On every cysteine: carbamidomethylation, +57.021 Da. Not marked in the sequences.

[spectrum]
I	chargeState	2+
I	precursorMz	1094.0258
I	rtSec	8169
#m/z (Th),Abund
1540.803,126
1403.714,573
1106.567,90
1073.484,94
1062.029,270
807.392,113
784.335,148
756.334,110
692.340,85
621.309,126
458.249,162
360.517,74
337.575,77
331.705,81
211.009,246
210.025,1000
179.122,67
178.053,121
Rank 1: AIGEM(ox)EHPSIWLWYPWR (90%)
Modifications: oxidation on M5 | Molecular formula: C105H143N25O25S | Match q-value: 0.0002 | Neutral mass: 2186.037 Da | Order not fixed by the main ion series: A1-E6, P8-I10, W11-L12, P15-R17
What each peak is:
| m/z | ion |
|---|---|
| 458.249 | y3+ |
| 621.309 | y4+ |
| 756.334 | a7+ |
| 784.335 | b7+ |
| 807.392 | y5+ |
| 1062.029 | p-CH4SO++ |
| 1106.567 | y7+ |
| 1403.714 | y10+ |
| 1540.803 | y11+ |

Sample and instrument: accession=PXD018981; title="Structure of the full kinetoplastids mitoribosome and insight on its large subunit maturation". Species in the dataset: Leishmania tarentolae and Trypanosoma cruzi cruzi. The peptides come from proteins digested with trypsin. MS instrument: Q Exactive.